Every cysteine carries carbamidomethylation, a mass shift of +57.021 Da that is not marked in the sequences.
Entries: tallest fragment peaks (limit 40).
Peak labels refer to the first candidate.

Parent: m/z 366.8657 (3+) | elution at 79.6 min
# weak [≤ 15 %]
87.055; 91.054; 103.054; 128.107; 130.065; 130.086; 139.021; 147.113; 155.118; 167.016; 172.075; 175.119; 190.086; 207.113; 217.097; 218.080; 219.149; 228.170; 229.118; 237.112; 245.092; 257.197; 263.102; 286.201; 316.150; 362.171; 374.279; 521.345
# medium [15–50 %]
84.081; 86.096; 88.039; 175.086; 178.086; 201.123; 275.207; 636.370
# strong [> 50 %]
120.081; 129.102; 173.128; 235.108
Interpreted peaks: 84.081 -> imm. K-NH3, 86.096 -> imm. L/I, 88.039 -> a1, 120.081 -> imm. F, 129.102 -> y1-H2O, 130.086 -> y1-NH3, 147.113 -> y1, 173.128 -> SL-CO internal, 201.123 -> SL internal, 228.170 -> VK internal, 229.118 -> LD internal, 235.108 -> a2, 245.092 -> b2-H2O, 257.197 -> y2-H2O, 263.102 -> b2, 275.207 -> y2, 316.150 -> SLD internal, 362.171 -> DFV internal, 374.279 -> y3, 521.345 -> y4, 636.370 -> y5
Interpretation: DFSLDFVKK 99%
PTMs: none | Elemental formula: C52H79N11O15 | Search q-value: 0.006 | Protein: Elongation factor Ts (tsf, P55975) | Location: 204-212 | Species: Helicobacter pylori | Precursor neutral mass: 1097.575 Da | Order not fixed by the main ion series: D1-F2, S3-L4

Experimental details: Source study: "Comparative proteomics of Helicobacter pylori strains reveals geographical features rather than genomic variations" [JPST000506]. Conditions of this sample: organism: Helicobacter pylori. enzyme=trypsin.